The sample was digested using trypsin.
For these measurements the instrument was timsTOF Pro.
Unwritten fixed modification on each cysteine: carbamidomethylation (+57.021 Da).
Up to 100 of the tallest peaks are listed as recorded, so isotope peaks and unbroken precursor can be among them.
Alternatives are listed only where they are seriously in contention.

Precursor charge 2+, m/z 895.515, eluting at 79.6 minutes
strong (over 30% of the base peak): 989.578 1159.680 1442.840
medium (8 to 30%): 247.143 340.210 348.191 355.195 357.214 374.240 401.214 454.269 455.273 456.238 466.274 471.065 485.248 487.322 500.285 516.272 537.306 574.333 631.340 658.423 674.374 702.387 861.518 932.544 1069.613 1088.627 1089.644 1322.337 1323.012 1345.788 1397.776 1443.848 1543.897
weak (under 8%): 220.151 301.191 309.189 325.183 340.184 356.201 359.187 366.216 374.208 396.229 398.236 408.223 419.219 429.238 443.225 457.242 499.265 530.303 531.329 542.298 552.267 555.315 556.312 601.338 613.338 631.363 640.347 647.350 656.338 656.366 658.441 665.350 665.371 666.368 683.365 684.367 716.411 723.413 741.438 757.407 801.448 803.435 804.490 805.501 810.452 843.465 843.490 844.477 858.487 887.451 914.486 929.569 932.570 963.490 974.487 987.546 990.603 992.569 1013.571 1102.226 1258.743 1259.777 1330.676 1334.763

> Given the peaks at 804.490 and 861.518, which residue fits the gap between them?
The step is 57.028; glycine (G) has residue mass 57.021 and matches it.

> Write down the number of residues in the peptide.
18 residues in total.

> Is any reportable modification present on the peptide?
No modification to report.

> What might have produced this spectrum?
FVTPSVAVGAGFGLINIK
Probability: 99%

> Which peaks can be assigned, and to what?
y3 374.240, y4 487.322, y7 804.490, y8 861.518, y9 932.544, y10 989.578, y11 1088.627, y12 1159.680, y13 1258.743, y14 1345.788, y15 1442.840, y16 1543.897, b2 247.143, b3 348.191, b6 631.340, b7 702.387, b8 801.448, b9 858.487, y3-NH3 357.214, b6-H2O 613.338, PSVA internal 355.195, GLIN internal 398.236, y15 iso1 1443.848